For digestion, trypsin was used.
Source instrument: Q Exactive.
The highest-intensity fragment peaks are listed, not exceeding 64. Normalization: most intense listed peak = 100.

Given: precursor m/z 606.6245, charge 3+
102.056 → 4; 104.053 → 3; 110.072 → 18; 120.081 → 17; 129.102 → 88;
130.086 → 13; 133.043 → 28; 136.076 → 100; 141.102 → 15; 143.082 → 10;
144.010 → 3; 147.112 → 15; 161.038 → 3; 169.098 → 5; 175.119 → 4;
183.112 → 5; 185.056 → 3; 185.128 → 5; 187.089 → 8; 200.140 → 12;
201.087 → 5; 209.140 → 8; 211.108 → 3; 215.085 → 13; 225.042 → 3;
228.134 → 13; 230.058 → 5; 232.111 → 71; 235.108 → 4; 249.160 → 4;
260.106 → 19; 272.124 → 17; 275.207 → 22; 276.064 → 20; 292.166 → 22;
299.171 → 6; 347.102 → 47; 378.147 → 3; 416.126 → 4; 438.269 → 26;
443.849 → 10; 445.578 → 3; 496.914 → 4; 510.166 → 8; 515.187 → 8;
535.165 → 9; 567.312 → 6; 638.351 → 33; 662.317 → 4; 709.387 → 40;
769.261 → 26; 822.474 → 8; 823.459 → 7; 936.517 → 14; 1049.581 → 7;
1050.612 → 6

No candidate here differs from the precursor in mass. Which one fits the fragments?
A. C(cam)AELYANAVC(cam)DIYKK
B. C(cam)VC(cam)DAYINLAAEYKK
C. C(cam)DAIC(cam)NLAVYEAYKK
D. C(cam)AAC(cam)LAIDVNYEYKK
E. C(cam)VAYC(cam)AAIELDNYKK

Option B, C(cam)VC(cam)DAYINLAAEYKK. Ion matches (b and y): 3 for A, 11 for B, 6 for C, 4 for D and 4 for E.

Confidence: secure
Annotation: 147.112 (y1 +K), 275.207 (y2 +K), 438.269 (y3 +Y), 567.312 (y4 +E), 638.351 (y5 +A), 709.387 (y6 +A), 822.474 (y7 +L), 936.517 (y8 +N), 260.106 (b2 +C(cam)V), 535.165 (b4 +C(cam)D), 769.261 (b6 +AY), 129.102 (y1-H2O), 130.086 (y1-NH3), 133.043 (a1), 232.111 (a2), 143.082 (internal AA), 185.128 (internal LA), 200.140 (internal IN-CO), 201.087 (internal AE), 228.134 (internal IN), 235.108 (internal AY), 272.124 (internal AAE), 276.064 (internal C(cam)D), 292.166 (internal YK), 299.171 (internal NLA), 347.102 (internal C(cam)DA), 510.166 (internal C(cam)DAY), 102.056 (imm. E), 136.076 (imm. Y)